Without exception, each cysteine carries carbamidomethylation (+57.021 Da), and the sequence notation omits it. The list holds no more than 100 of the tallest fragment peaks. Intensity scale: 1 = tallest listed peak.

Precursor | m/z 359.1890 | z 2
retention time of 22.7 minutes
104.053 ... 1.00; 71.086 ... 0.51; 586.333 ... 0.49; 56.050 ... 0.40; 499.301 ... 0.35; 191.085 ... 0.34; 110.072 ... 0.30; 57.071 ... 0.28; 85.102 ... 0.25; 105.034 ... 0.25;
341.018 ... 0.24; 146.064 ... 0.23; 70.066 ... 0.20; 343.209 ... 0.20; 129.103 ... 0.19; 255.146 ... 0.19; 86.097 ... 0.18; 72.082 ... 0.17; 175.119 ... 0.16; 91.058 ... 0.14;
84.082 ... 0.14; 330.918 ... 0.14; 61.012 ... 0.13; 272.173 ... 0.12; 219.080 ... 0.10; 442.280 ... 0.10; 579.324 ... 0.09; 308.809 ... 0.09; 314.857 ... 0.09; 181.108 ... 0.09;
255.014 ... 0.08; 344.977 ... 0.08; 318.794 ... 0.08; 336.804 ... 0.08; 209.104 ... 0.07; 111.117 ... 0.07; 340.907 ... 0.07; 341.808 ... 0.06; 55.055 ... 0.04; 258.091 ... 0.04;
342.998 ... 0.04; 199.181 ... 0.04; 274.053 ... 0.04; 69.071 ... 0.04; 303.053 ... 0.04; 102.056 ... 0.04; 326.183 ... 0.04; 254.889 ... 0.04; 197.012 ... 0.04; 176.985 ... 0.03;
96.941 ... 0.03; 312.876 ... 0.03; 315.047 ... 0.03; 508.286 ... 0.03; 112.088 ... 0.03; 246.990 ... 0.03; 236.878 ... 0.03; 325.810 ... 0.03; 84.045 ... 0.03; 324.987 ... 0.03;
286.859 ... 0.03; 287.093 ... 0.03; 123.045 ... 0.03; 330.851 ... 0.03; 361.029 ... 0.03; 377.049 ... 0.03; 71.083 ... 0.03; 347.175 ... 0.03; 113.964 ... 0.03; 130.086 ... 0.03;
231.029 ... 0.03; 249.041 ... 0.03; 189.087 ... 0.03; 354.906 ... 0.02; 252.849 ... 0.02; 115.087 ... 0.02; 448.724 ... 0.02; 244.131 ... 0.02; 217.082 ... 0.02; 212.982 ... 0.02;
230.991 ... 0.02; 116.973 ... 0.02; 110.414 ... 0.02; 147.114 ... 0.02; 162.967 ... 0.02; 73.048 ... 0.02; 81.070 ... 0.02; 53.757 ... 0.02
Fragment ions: imm(M) = 104.053 | y6 = 586.333 | y5 = 499.301 | a2 = 191.085 | imm(P) = 70.066 | y3 = 343.209 | y2-NH3 = 255.146 | imm(V) = 72.082 | y1 = 175.119 | y2 = 272.173 | b2 = 219.080 | y4 = 442.280 | b3-H2O = 258.091 | y3-NH3 = 326.183 | imm(R-NH3) = 112.088 | int. SGV = 244.131
Proposed sequence: MSGVAPR, probability 99%
Matched intensity: 38%
Precursor neutral mass: 716.363 Da
Order taken from the database: none

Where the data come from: Species in the dataset: Leishmania tarentolae and Trypanosoma cruzi strain CL Brener. Cleavage enzyme: trypsin. Data acquired on Q Exactive.